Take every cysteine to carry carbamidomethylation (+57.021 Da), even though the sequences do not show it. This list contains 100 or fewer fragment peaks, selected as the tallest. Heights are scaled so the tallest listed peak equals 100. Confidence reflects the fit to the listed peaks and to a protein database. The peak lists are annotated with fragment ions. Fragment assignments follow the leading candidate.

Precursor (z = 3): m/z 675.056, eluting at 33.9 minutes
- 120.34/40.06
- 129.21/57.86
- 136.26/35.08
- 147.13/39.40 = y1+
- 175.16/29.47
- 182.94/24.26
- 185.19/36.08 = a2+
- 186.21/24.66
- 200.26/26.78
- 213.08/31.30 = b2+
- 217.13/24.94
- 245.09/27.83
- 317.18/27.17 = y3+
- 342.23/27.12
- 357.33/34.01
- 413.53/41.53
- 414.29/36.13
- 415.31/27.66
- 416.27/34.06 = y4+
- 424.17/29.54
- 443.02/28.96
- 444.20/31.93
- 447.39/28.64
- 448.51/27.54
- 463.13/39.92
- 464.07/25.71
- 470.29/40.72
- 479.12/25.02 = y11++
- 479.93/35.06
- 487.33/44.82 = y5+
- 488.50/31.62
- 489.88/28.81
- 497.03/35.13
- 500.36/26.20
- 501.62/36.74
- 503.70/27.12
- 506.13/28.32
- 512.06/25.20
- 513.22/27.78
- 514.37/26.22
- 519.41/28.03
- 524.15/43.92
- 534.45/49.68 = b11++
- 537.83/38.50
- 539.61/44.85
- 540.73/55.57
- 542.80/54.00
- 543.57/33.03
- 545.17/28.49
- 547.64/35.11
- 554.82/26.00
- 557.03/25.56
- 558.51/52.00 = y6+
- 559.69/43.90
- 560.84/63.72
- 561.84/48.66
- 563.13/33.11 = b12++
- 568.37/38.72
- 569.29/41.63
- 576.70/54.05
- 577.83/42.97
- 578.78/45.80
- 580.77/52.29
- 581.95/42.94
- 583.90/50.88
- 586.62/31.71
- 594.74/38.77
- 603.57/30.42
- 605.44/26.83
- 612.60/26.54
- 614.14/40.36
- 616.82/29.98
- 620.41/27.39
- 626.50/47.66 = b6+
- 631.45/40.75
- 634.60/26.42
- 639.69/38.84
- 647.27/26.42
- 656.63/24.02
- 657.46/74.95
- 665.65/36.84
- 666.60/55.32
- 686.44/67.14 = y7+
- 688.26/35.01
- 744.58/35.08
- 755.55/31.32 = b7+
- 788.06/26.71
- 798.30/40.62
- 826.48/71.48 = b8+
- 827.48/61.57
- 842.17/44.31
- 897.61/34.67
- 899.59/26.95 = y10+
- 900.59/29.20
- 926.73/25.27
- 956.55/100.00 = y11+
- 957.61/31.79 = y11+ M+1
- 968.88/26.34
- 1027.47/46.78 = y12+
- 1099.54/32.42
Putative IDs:
* IVAKDVEAVAAGGGVQAAVAVK, 0.99
Chemical formula: C89H155N25O28; Calculated mass: 2022.1473 Da; Cleavages seen: 13 of 21; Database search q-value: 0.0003; Neutral mass: 2022.146 Da; Order taken from the database: I1-V2, A3-V6, V9-A10, G13-V15, A20-V21

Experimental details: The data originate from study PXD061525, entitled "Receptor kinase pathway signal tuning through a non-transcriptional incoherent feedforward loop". Origin (species): Arabidopsis thaliana. The study asks how CLE45 peptide signalling through the receptor kinase BAM3 regulates its downstream effector MAKR5 in Arabidopsis vascular development. MAKR5-GFP was immunoprecipitated from wild-type or bam3-2 backgrounds after mock or CLE45 treatment in three experiments (roots, seedlings, VISUAL-assay cotyledons). Interactors and MAKR5 phosphorylation were analysed by LC-MS/MS. Digestion of the proteins employed trypsin. Acquisition was done on Orbitrap Fusion. Fragment m/z values are accurate only to about 0.5.